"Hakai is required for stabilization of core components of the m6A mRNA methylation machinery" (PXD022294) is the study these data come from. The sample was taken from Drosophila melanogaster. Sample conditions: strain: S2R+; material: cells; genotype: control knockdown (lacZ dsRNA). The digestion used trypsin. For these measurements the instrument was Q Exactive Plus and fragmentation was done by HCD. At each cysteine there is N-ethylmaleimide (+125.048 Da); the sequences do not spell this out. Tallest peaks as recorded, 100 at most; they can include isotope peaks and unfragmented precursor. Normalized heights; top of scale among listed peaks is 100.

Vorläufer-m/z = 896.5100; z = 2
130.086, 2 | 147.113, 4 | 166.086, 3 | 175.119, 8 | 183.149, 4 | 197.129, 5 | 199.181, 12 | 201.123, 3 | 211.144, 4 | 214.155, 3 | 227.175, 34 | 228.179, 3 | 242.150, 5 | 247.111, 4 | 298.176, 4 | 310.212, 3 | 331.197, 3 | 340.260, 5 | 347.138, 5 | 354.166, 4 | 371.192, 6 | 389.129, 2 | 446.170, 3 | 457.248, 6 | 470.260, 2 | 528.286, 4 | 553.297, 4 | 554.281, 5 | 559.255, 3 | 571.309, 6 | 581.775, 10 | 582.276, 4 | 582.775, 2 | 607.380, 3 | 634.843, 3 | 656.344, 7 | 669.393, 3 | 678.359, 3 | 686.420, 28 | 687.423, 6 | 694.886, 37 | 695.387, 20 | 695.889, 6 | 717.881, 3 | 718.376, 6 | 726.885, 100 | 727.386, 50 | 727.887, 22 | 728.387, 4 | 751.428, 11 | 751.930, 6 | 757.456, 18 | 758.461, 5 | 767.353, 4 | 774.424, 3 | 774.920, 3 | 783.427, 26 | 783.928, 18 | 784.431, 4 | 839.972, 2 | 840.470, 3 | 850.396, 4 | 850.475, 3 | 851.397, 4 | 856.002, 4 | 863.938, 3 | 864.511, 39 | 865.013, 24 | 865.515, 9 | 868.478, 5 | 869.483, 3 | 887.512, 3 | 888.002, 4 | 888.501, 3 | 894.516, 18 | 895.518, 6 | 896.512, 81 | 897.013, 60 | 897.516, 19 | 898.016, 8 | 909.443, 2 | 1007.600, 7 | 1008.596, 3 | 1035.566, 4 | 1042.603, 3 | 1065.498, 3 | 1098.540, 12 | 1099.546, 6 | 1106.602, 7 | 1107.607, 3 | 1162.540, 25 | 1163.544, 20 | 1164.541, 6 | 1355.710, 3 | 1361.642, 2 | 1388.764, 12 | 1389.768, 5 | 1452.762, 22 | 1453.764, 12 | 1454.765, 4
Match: ILLPSNM[Oxidation]LHAPTTVLR
Confidence: 0.99
Modified residues: oxidation on M7; Chemical formula: C80H138N22O22S; Calculated mass: 1791.0077 Da; Share of listed intensity explained: 80%; Bonds covered: 10 of 15; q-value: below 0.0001; Protein match: phosphoinositide 5-phosphatase (Synj, Q5U0V7); Position in protein: 508-523; Taxon: Drosophila melanogaster; Precursor neutral mass: 1791.005 Da
Fragment ions: y1 (175.119); internal-LP-CO (183.149); a2 (199.181); internal-TV (201.123); internal-LP (211.144); b2 (227.175); b2 13C (228.179); internal-LPS (298.176); b3 (340.260); internal-APTT (371.192); internal-PSNM[Oxidation] (446.170); internal-PSNM[Oxidation]L (559.255); y11 2+ (634.843); y6-NH3 (669.393); y12 2+ (678.359); y6 (686.420); y6 13C (687.423); y13-CH4SO 2+ (694.886); y13-CH4SO 2+ 13C (695.387); y13-CH4SO 2+ 13C2 (695.889); y13-H2O 2+ (717.881); y13-NH3 2+ (718.376); y13 2+ (726.885); y13 2+ 13C (727.386); y13 2+ 13C2 (727.887); y13 2+ 13C3 (728.387); y14-CH4SO 2+ (751.428); y14-CH4SO 2+ 13C (751.930); y7 (757.456); y7 13C (758.461); y14-H2O 2+ (774.424); y14-H2O 2+ 13C (774.920); y14 2+ (783.427); y14 2+ 13C (783.928); y14 2+ 13C2 (784.431); y15 2+ (839.972); y15 2+ 13C (840.470); precursor-CH4SO 2+ (864.511); precursor-CH4SO 2+ 13C (865.013); precursor-CH4SO 2+ 13C2 (865.515); precursor-H2O 2+ (887.512); precursor-NH3 2+ (888.002); precursor-NH3 2+ 13C (888.501); y8 (894.516); y8 13C (895.518); precursor 2+ (896.512); precursor 2+ 13C (897.013); precursor 2+ 13C2 (897.516); precursor 2+ 13C3 (898.016); y9 (1007.600); y9 13C (1008.596); b9 (1035.566); b10-CH4SO (1042.603); b10 (1106.602); b10 13C (1107.607); y12 (1355.710); y13-CH4SO (1388.764); y13-CH4SO 13C (1389.768); y13 (1452.762); y13 13C (1453.764); y13 13C2 (1454.765)